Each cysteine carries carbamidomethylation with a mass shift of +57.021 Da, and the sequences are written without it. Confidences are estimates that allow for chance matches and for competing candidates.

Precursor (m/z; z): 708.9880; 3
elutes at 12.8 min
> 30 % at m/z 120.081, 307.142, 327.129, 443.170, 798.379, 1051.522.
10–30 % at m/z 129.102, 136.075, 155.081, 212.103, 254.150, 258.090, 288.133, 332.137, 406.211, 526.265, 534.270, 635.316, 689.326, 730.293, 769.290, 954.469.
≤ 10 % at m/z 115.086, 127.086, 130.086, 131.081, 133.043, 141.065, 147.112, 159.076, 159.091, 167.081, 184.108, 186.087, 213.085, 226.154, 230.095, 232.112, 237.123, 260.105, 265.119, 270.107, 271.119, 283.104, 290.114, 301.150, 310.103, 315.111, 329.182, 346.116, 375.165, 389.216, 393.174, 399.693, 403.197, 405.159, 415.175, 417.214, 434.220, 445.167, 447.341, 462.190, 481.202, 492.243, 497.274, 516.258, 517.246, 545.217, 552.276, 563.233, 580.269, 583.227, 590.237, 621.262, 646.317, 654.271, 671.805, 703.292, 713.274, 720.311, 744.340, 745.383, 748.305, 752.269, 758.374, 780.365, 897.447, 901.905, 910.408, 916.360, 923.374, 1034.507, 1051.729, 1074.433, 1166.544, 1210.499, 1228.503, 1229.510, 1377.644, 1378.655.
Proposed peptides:
  GTFPCGQPNDPGVYTQVCK [0.99]
Modifications: only the fixed ones | Chemical formula: C91H137N25O30S2 | Intensity explained: 85% | Bonds covered: 15 of 18 | Protein: Kallikrein-7 (KLK7, P49862) | Order not shown by the fragments: G1-T2, G6-Q7, P8-N9
Ions assigned: imm(F) 120.081, internal-PG-CO 127.086, y1-H2O 129.102, y1-NH3 130.086, a2 131.081, imm(C(cam)) 133.043, imm(Y) 136.075, b2-H2O 141.065, y1 147.112, internal-PG 155.081, b2 159.076, internal-PN-CO 184.108, internal-GQ 186.087, internal-PN 212.103, internal-DP 213.085, internal-PC-CO 230.095, internal-VC-CO 232.112, internal-YT-CO 237.123, internal-PGV 254.150, internal-PC 258.090, internal-VC 260.105, internal-YT 265.119, internal-DPG 270.107, b3-H2O 288.133, y2-NH3 290.114, y2 307.142, internal-PCG 315.111, internal-PND 327.129, internal-TQV 329.182, internal-CGQ 346.116, internal-YTQ-H2O 375.165, internal-YTQ 393.174, y6++ 399.693, b4 403.197, internal-FPC 405.159, y3 406.211, internal-PGVY 417.214, internal-PCGQ 443.170, internal-PNDPG 481.202, internal-VYTQ 492.243, y4-H2O 516.258, y4-NH3 517.246, y9++ 526.265, y4 534.270, b5-H2O 545.217, b5 563.233, internal-PNDPGV 580.269, y5 635.316, internal-PGVYTQ 646.317, y12++ 689.326, a7 720.311, b7-H2O 730.293, b7 748.305, y6-H2O 780.365, y6 798.379, y7 897.447, y16++ 910.408, y8 954.469, y9 1051.522, b10 1074.433, y10 1166.544, b12-H2O 1210.499, b12 1228.503, b12 iso1 1229.510, y12 1377.644, y12 iso1 1378.655

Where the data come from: Source organism: Homo sapiens. The data were collected using HCD fragmentation.